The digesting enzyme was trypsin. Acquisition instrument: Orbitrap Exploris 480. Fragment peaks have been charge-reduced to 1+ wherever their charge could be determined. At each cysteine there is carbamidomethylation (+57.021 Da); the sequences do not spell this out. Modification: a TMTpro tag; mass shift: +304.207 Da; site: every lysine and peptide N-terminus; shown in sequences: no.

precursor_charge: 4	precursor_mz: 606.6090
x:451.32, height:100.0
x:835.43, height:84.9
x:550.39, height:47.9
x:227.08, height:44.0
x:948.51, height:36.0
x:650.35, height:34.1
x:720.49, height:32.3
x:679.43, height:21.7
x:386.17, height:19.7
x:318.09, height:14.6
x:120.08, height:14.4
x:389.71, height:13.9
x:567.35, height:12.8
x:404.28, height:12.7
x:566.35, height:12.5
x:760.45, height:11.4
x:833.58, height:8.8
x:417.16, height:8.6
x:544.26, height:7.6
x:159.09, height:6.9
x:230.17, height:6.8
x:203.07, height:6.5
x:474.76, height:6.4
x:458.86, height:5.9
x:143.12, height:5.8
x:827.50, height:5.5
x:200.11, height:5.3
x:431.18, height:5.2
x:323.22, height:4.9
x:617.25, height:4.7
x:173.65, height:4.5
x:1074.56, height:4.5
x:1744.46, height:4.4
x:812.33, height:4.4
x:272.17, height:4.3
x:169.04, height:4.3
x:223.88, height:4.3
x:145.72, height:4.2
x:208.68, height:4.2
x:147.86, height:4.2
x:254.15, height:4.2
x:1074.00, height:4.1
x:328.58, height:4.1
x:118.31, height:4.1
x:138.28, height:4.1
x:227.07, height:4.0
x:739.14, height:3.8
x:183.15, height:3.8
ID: VMDAGGLVSDDIIIGLVK (good, 90%)
Mods: only the fixed ones; Elemental formula: C96[13C]14H189N21[15N]4O32S; Theoretical neutral mass: 2422.4002 Da; Error: +2.7 ppm; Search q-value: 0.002; Measured neutral mass: 2422.407 Da; Order taken from the database: M2-D3, A4-G6, V8-I13, G15-L16
Labelled peaks: y1 +K 451.32 | y2 +V 550.39 | y4 +GL 720.49 | y5 +I 833.58 | b1 +V 404.28 | b3 +MD 650.35 | b6 +AGG 835.43 | b7 +L 948.51 | int. SD 203.07 | int. SDD 318.09 | int. VSDD 417.16 | int. SDDI 431.18